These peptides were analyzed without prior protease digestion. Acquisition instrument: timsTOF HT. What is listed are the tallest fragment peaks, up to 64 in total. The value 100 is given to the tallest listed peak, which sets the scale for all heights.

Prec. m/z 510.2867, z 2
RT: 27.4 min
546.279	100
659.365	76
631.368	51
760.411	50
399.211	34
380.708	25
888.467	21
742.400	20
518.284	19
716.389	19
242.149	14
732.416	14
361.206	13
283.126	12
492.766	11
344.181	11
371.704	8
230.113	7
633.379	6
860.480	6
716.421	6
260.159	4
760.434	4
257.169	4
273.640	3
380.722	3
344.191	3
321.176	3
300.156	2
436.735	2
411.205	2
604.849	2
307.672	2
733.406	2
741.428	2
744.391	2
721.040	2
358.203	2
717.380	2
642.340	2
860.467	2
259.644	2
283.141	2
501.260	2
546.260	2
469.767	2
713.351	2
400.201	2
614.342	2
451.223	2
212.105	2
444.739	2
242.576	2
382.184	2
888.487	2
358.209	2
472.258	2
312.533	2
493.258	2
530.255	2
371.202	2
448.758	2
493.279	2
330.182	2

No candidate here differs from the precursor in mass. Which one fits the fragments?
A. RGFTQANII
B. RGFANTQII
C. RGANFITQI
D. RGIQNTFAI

C.

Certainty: 99%
Identified fragments: [(230.113, "int(TQ)"), (242.149, "y2-H2O+"), (257.169, "a3+"), (260.159, "y2+"), (273.640, "b5++"), (321.176, "b6-H2O++"), (330.182, "b6++"), (344.181, "y3-NH3+"), (361.206, "y3+"), (371.704, "b7-H2O++"), (380.708, "b7++"), (382.184, "b4-NH3+"), (399.211, "b4+"), (444.739, "b8++"), (518.284, "a5+"), (546.279, "b5+"), (631.368, "a6+"), (642.340, "b6-NH3+"), (659.365, "b6+"), (717.380, "y6-H2O+"), (732.416, "a7+"), (742.400, "b7-H2O+"), (760.411, "b7+"), (860.467, "a8+"), (888.467, "b8+")]